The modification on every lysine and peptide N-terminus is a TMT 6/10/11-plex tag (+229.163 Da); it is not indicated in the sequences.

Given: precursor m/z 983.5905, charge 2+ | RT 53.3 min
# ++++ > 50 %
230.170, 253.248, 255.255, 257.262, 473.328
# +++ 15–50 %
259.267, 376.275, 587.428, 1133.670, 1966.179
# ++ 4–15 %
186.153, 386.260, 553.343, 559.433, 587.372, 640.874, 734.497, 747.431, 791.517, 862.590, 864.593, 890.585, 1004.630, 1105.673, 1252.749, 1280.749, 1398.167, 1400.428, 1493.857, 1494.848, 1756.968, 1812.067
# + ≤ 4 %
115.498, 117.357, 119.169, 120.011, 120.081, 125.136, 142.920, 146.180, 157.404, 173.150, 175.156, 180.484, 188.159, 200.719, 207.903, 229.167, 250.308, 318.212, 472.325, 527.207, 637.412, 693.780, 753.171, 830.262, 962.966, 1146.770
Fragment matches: 376.275 is y1 +K; 473.328 is y2 +P; 587.372 is y3 +N; 587.428 is b1 +K; 734.497 is b2 +F; 791.517 is b3 +G; 890.585 is b4 +V; 1004.630 is b5 +N; 1133.670 is b6 +E; 1280.749 is b7 +F; 640.874 is b7++; 1493.857 is b9 +VN; 747.431 is b9++; 559.433 is a1; 862.590 is a4; 1105.673 is a6; 1252.749 is a7; 1966.179 is parent; 120.081 is imm. F; 230.170 is intact tag; 1494.848 is b9 13C
Suggested sequence: KFGVNEFVNPK (prob. 99%)
Mods: only the fixed ones
Theoretical neutral mass: 1965.1656 Da
Cleavages seen: 10 of 10
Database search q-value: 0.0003
Precursor neutral mass: 1965.166 Da
Residues whose order the peaks leave open: none

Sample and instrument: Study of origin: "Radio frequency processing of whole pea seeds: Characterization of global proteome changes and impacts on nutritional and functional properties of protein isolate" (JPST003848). The sample is from Lathyrus oleraceus subsp. oleraceus. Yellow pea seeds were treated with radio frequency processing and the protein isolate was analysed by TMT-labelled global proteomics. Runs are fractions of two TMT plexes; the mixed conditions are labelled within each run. The sample: material: seed protein isolate. Peptides were produced with trypsin as the protease. MS/MS acquired on Q Exactive.